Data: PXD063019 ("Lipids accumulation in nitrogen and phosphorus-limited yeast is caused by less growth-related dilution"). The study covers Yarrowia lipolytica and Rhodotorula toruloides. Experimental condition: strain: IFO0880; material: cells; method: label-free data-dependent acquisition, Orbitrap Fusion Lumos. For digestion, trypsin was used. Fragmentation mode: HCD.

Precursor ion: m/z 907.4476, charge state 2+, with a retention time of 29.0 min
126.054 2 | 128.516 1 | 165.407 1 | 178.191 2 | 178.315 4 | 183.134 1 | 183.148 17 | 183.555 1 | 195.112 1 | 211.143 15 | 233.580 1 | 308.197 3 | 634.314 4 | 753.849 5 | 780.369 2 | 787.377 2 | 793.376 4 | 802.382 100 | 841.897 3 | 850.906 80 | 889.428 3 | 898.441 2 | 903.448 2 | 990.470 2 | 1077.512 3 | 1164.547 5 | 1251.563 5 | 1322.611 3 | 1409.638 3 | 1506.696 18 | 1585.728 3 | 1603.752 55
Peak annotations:
y_6: 634.31
y_9 +TPA: 903.45
y_10 +S: 990.47
y_11 +S: 1077.51
y_12 +S: 1164.55
y_13 +S: 1251.56
y_14 +A: 1322.61
y_15 +S: 1409.64
y_16 +P: 1506.70
y_16++: 753.85
y_17 +P: 1603.75
y_17++: 802.38
y_18++ +P: 850.91
b_2 +LP: 211.14
b_3 +P: 308.20
y_17-H2O: 1585.73
y_17-H2O++: 793.38
y_18-H2O++: 841.90
a_2: 183.15
precursor-H2O++: 898.44
internal PP: 195.11
Match: LPPPSASSSSTPAPTSSSR, 99%
Molecular formula: C75H124N22O30
Theoretical neutral mass: 1812.8854 Da
Share of listed intensity explained: 94%
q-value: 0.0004